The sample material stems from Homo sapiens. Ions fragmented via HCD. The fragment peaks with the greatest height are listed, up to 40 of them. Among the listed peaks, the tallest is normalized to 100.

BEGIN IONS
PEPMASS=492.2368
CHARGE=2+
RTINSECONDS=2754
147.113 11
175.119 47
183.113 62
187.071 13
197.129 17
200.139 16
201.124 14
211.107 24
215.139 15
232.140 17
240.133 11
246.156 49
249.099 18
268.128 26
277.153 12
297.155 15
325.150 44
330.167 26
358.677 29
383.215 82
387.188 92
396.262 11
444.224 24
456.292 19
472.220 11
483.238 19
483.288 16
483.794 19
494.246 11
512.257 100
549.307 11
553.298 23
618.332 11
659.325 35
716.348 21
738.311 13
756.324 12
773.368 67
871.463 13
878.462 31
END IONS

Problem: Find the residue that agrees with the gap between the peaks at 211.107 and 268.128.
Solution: The difference is 57.021, which corresponds to glycine (G), residue mass 57.021.

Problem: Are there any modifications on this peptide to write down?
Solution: Yes, list cyclisation to pyroglutamate on the N-terminus.

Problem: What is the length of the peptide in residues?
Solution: 9 residues in total.

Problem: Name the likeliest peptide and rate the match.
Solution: [-17.0265]-QVGGFEHAR
Conf.: near certain

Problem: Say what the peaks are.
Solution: [(175.119, "y1"), (183.113, "a2"), (211.107, "b2"), (240.133, "a3"), (246.156, "y2"), (268.128, "b3"), (297.155, "a4"), (325.150, "b4"), (330.167, "y5++"), (358.677, "y6++"), (383.215, "y3"), (387.188, "y7++"), (444.224, "a5"), (472.220, "b5"), (494.246, "y4-H2O"), (512.257, "y4"), (659.325, "y5"), (716.348, "y6"), (773.368, "y7")]

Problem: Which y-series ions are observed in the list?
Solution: y1, y2, y3, y4, y5, y6 and y7.

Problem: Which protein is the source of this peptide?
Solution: Mitochondrial thiamine pyrophosphate carrier (SLC25A19, Q9HC21), residues 245 to 253.

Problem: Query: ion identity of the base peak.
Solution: The annotation at m/z 512.257 is y4, which stands for the last 4 residues (EHAR), charge 1+.